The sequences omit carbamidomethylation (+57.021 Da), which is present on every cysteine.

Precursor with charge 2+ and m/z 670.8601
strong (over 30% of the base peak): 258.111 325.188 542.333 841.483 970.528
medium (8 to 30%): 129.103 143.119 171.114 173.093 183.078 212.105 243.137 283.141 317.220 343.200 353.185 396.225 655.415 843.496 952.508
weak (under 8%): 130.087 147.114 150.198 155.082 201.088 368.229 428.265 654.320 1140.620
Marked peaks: y1 at 147.114, y3 at 317.220, y5 at 542.333, y6 at 655.415, y8 at 841.483, y9 at 970.528, y11 at 1140.620, b2 at 201.088, b3 at 258.111, y1-H2O at 129.103, y1-NH3 at 130.087, y9-H2O at 952.508, b2-H2O at 183.078, b4-H2O at 353.185, a2 at 173.093, int. GL-CO at 143.119, int. GL at 171.114, int. LE at 243.137, int. PQG at 283.141, int. LPQG at 396.225
Best candidate: EAGLEGELPQGIK
Probability: 99%
Formula: C58H97N15O21 | Monoisotopic mass: 1339.6983 Da | Precursor error: +5.4 ppm | Explained intensity: 82% | Backbone bonds with an ion: 8 of 12 | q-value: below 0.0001 | Neutral mass: 1339.706 Da

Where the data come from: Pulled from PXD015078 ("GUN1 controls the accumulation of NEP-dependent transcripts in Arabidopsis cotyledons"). The biological material was derived from Arabidopsis thaliana. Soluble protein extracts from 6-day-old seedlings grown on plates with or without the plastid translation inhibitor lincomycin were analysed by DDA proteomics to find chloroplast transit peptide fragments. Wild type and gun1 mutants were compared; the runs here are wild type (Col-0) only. Conditions of this sample: strain: Col-0; genotype: wild type; material: seedlings (cotyledons); treatment: lincomycin; time: 6 days after sowing; extract: soluble protein fraction. The proteins underwent trypsin digestion. Spectrometer: Q Exactive.